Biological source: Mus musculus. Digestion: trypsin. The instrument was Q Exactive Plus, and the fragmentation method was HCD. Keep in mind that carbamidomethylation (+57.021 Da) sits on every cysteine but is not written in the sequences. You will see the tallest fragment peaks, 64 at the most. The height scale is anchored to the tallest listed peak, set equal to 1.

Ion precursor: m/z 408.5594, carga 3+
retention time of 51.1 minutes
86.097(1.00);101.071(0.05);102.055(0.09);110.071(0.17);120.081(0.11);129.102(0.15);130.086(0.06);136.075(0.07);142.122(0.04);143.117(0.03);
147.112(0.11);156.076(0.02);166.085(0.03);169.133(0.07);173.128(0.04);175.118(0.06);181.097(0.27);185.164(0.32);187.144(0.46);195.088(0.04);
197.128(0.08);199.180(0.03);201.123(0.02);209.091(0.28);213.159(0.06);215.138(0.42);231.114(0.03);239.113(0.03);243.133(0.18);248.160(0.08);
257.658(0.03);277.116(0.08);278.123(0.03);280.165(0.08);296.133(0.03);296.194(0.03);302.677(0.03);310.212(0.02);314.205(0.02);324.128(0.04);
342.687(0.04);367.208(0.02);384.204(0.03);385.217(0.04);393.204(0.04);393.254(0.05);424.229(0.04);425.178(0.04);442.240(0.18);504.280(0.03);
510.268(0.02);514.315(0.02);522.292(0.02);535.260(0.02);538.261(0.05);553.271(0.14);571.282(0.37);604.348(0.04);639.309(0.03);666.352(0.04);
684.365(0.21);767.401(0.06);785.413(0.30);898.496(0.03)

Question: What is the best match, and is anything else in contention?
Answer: EPVITLEGHTK, near certain

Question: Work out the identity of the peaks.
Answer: imm L/I = 86.097; internal IT-CO = 187.144; internal IT = 215.138; y5 = 571.282; internal VI-CO = 185.164; y7 = 785.413; b2-H2O = 209.091; y6 = 684.365; internal LE = 243.133; y4 = 442.240; imm H = 110.071; y1-H2O = 129.102; y5-H2O = 553.271; y1 = 147.112; a1 = 102.055; y2 = 248.160; internal PV = 197.128; internal PV-CO = 169.133; internal VI = 213.159; y1-NH3 = 130.086; y7-H2O = 767.401; internal EGH = 324.128; internal EGHT = 425.178; y3 = 385.217; y4-H2O = 424.229; y6-H2O = 666.352; internal GH = 195.088; y6^2+ = 342.687; y7-H2O^2+ = 384.204; internal GHT = 296.133; internal HT = 239.113; y8 = 898.496; internal VIT-H2O = 296.194; internal GHT-H2O = 278.123; internal VIT = 314.205; y3-H2O = 367.208; internal PVI = 310.212; b5-H2O = 522.292